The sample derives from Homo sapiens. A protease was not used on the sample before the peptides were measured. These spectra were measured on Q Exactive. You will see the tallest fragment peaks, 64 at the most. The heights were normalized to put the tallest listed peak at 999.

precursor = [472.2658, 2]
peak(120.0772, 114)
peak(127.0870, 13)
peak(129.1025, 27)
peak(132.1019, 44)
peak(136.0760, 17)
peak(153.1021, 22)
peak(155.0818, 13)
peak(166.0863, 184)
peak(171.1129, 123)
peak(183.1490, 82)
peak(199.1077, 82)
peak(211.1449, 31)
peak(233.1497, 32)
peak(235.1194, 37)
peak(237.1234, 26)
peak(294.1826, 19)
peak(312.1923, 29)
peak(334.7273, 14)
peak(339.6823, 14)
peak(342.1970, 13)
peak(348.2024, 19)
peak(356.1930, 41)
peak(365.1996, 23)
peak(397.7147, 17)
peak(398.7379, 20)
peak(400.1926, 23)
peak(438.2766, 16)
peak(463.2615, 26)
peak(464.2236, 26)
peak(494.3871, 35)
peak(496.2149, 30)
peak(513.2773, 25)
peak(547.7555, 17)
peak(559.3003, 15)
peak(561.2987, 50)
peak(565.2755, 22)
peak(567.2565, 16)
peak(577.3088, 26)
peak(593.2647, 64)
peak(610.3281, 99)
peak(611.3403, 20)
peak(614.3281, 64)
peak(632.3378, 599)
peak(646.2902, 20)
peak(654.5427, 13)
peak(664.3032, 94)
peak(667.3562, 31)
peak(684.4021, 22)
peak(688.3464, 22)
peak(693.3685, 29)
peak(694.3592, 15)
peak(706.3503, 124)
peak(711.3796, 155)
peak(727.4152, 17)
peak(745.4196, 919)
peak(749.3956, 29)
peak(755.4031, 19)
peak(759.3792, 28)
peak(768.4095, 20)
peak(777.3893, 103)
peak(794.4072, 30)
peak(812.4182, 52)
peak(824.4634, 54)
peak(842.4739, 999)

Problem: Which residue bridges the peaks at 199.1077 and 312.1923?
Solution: The gap comes to 113.0846. The residue that fits is leucine or isoleucine (L/I), residue mass 113.0841.

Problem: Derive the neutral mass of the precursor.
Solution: Neutral mass = 2 × (m/z − 1.00728) = 942.517 Da.

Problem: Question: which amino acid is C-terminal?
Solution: Leucine or isoleucine, written L/I.

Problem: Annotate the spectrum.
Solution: {"132.1019": "y1 +L", "233.1497": "y2 +T", "561.2987": "y5 +RGD", "632.3378": "y6 +A", "745.4196": "y7 +L", "842.4739": "y8 +P", "199.1077": "b2 +TP", "312.1923": "b3 +L", "711.3796": "b7", "356.1930": "b7^2", "614.3281": "y6-H2O", "727.4152": "y7-H2O", "824.4634": "y8-H2O", "294.1826": "b3-H2O", "693.3685": "b7-H2O", "397.7147": "b8-H2O^2", "171.1129": "a2", "463.2615": "prec-H2O^2", "183.1490": "internal PL-CO", "211.1449": "internal PL", "400.1926": "internal ARGD", "610.3281": "internal PLARGD"}

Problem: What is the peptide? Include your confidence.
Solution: TPLARGDTL, confident, 99%